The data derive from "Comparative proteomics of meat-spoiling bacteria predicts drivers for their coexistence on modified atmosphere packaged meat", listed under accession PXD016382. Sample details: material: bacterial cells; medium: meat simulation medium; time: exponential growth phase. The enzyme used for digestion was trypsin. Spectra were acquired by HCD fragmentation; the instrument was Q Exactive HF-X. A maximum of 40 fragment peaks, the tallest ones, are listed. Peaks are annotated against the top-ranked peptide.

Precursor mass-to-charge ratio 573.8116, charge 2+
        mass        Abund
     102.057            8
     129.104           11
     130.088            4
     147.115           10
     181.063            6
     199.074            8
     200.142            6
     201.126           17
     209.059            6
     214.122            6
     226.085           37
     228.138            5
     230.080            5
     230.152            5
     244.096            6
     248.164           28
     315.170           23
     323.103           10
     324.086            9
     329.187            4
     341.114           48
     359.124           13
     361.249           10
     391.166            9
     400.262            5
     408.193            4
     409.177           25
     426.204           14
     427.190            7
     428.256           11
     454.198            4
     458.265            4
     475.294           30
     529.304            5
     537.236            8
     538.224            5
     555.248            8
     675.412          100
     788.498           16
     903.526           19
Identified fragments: 147.115 (y1), 248.164 (y2), 361.249 (y3), 475.294 (y4), 675.412 (y6), 788.498 (y7), 903.526 (y8), 244.096 (b2), 359.124 (b3), 129.104 (y1-H2O), 130.088 (y1-NH3), 230.152 (y2-H2O), 458.265 (y4-NH3), 226.085 (b2-H2O), 341.114 (b3-H2O), 454.198 (b4-H2O), 555.248 (b5-H2O), 102.057 (a1), 200.142 (internal-NI-CO), 201.126 (internal-TV), 214.122 (internal-VN), 228.138 (internal-NI), 230.080 (internal-ND), 315.170 (internal-TVN), 329.187 (internal-NIT), 428.256 (internal-ITVN)
ID: ENDITVNITK, probability 0.99
Modifications: none | Mass error: +13.8 ppm | Share of listed intensity explained: 78% | Backbone bonds with an ion: 7 of 9 | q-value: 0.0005 | Order not shown by the fragments: E1-N2, T5-V6